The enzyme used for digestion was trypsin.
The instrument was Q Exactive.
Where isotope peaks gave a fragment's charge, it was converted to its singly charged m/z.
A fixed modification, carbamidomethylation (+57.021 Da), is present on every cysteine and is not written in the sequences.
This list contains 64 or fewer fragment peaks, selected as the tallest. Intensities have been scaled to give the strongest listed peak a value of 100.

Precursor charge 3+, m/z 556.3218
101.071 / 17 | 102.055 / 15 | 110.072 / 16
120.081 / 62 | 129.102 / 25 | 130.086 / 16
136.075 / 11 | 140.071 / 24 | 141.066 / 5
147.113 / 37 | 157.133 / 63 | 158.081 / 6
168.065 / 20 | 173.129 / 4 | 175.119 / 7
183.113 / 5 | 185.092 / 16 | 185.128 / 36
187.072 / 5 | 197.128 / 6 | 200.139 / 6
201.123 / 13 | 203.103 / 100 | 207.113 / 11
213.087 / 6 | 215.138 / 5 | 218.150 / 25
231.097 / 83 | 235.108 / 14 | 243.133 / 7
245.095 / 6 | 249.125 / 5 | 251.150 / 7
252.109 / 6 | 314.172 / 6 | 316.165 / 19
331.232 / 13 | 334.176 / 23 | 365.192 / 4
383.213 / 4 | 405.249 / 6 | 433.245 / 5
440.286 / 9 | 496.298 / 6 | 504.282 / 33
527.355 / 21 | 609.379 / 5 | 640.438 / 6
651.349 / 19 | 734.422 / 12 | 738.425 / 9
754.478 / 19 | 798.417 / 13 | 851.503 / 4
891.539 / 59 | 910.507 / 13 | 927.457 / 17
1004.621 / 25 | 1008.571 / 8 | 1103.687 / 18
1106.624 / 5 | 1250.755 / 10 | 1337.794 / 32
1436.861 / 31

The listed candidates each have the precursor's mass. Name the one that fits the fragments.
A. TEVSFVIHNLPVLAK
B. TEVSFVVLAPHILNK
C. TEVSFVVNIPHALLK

Answer: A (TEVSFVIHNLPVLAK).

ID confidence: secure
Peak annotations:
102.055 → E immonium
110.072 → H immonium
120.081 → F immonium
129.102 → y1-H2O
130.086 → y1-NH3
147.113 → y1
157.133 → internal LA-CO
185.128 → internal LA
197.128 → internal PV
200.139 → y2-H2O
201.123 → y2-NH3
203.103 → a2
207.113 → internal SF-CO
213.087 → b2-H2O
218.150 → y2
231.097 → b2
235.108 → internal SF
251.150 → internal IH
252.109 → internal HN
316.165 → internal VSF-H2O
331.232 → y3
334.176 → internal VSF
365.192 → internal IHN
433.245 → internal VSFV
527.355 → y5
640.438 → y6
754.478 → y7
891.539 → y8
1004.621 → y9
1103.687 → y10
1250.755 → y11
1337.794 → y12
1436.861 → y13